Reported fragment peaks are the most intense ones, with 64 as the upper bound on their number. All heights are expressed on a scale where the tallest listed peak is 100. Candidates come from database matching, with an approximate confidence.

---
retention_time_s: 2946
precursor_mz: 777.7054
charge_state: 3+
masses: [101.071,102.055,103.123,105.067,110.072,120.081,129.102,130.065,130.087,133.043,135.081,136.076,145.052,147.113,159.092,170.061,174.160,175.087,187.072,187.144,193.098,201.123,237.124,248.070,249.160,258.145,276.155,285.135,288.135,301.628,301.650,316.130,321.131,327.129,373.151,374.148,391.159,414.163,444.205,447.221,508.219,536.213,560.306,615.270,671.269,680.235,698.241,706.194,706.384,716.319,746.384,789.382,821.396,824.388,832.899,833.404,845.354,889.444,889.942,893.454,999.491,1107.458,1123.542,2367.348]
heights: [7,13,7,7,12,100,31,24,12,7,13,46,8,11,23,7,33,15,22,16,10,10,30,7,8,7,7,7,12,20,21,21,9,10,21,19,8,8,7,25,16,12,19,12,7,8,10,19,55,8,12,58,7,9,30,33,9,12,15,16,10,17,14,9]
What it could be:
  EGFGYLSPNDKTEFWLGNEK (high)
Chemical formula: C107H151N25O34
Mass error: +3.8 ppm
Intensity explained: 56%
Cleavages seen: 13 of 19
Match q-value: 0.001
Precursor neutral mass: 2330.094 Da
Residues the ladder does not order: E1-G2, P8-K11, T12-E13, G17-N18
Peak identities:
a1+ 102.055
F immonium 120.081
y1-H2O+ 129.102
y1-NH3+ 130.087
Y immonium 136.076
y1+ 147.113
W immonium 159.092
b2+ 187.072
internal-LS 201.123
y2-H2O+ 258.145
y2+ 276.155
b3-H2O+ 316.130
internal-PND 327.129
b4-H2O+ 373.151
b4+ 391.159
internal-SPND 414.163
y4+ 447.221
b5-H2O+ 536.213
y5+ 560.306
y6+ 746.384
y13++ 789.382
y14-NH3++ 824.388
y14++ 832.899
y14++ M+1 833.404
y15++ 889.444
y15++ M+1 889.942
y7+ 893.454
y17++ 999.491
y9+ 1123.542

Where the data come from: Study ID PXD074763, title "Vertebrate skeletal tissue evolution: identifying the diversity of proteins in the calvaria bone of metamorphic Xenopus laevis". The biological material was derived from Xenopus laevis. Recorded for this sample: material: calvaria bone (frontoparietal); time: stage NF60 (metamorphic tadpole). The proteins underwent trypsin digestion. Acquired on Q Exactive HF-X with HCD.